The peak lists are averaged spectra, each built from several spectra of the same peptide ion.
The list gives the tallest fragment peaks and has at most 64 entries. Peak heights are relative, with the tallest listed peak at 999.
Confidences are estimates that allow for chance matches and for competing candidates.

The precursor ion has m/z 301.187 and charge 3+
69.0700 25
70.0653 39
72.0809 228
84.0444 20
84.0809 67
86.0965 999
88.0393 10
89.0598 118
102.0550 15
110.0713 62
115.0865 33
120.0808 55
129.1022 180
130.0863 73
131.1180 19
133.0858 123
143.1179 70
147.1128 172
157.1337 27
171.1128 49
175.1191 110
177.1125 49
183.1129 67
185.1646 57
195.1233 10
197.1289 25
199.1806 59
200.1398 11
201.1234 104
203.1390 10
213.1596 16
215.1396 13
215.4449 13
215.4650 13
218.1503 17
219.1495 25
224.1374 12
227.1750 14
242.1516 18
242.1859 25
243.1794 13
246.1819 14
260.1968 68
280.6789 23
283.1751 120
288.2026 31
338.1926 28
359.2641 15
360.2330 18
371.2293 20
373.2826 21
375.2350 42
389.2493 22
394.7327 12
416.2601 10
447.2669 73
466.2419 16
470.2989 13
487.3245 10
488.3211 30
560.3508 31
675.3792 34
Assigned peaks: 175.12 -> y1 +R, 360.23 -> y3 +GK, 447.27 -> y4 +S, 224.14 -> y4^2+, 560.35 -> y5 +L, 280.68 -> y5^2+, 675.38 -> y6 +D, 338.19 -> y6^2+, 394.73 -> y7^2+ +I, 227.18 -> b2 +II, 199.18 -> a2, 84.08 -> imm(K-NH3), 86.10 -> imm(L/I), 88.04 -> imm(D)
Leading candidate: IIDLSGKR
Estimated confidence: 0.95
Competing matches: none close
Elemental formula: C39H72N12O12 | Explained intensity: 40% | Cleavages seen: 6 of 7 | Protein: Lipopolysaccharide core heptose(II) kinase WaaY (waaY, P27240) | Position in protein: 175-182 | Species: Escherichia coli | Order taken from the database: G6-K7

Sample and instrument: Sampled organism(s): Escherichia coli. The spectra were recorded with HCD fragmentation.